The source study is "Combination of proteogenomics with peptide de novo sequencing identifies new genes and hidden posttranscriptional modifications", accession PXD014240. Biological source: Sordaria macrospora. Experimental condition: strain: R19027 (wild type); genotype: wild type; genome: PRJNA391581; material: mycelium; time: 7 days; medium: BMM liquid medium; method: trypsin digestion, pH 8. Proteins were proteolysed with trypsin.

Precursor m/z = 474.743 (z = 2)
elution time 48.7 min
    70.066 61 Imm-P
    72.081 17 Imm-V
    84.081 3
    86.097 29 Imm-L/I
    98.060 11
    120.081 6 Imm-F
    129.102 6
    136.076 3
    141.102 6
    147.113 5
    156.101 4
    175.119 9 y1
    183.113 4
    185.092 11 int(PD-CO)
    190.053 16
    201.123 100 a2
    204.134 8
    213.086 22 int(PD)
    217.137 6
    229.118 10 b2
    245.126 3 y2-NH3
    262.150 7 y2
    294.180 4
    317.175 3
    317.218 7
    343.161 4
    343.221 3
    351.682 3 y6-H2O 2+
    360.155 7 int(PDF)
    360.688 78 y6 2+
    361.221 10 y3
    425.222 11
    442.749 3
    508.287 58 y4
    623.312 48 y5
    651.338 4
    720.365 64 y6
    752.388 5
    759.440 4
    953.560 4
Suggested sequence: DIPDFVSR (confidence 99%)
Mods: none | Molecular formula: C42H65N11O14 | Theoretical neutral mass: 947.4712 Da | Bond coverage: 6 of 7 | Precursor neutral mass: 947.471 Da